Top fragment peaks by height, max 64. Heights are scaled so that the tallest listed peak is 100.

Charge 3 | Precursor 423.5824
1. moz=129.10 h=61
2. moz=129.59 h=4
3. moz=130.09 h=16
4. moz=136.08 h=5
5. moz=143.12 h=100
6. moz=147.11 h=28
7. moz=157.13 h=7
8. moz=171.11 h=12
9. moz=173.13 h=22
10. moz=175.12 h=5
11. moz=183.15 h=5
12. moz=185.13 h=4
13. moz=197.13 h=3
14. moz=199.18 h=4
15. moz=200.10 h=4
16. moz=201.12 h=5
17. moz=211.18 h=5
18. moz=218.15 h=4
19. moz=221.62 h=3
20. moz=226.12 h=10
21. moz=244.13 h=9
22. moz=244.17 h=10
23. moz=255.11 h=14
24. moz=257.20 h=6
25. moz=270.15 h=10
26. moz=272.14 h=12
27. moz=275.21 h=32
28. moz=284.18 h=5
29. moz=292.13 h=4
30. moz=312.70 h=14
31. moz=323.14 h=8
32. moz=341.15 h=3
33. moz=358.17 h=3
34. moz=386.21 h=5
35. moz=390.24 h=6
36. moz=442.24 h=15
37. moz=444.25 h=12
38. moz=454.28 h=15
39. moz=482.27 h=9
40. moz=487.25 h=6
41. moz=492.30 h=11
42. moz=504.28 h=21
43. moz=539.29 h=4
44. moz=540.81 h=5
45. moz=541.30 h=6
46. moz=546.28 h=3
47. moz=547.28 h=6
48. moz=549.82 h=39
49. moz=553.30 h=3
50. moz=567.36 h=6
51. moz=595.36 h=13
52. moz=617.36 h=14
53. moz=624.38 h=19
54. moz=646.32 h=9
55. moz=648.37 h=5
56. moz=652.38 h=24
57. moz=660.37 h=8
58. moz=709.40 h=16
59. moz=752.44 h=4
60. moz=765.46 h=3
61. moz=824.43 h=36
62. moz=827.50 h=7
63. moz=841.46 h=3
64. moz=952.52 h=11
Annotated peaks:
143.12	a2
129.10	y1-H2O
549.82	y9(2+)
275.21	y2
147.11	y1
652.38	b6
504.28	y4
624.38	a6
130.09	y1-NH3
442.24	b4
617.36	y5
272.14	internal DR
171.11	b2
492.30	y8(2+)
270.15	b5(2+)
244.13	y4-NH3(2+)
482.27	internal LDRP
827.50	y7
390.24	y3
487.25	y4-NH3
541.30	y9-NH3(2+)
257.20	y2-H2O
540.81	y9-H2O(2+)
129.59	y2-NH3(2+)
539.29	b5
221.62	b4(2+)
358.17	internal NDK
553.30	b10-NH3(2+)
765.46	b7
Suggested sequence: GLDRPILNDKK 99%
PTMs: none; Elemental formula: C55H97N17O17; Monoisotopic mass: 1267.7248 Da; Error: +0.4 ppm; Matched intensity: 63%; Protein: Aldehyde oxidoreductase (SMUL_2101, A0AA86AMD8); Location: 263-273

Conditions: The study's record names Sulfurospirillum multivorans and Sulfurospirillum cavolei NBRC 109482. Conditions of this sample: material: cells; extract: crude extract, short SDS gel cleanup. Peptides were generated by digestion with trypsin. Instrument = Orbitrap Fusion; fragmentation = HCD.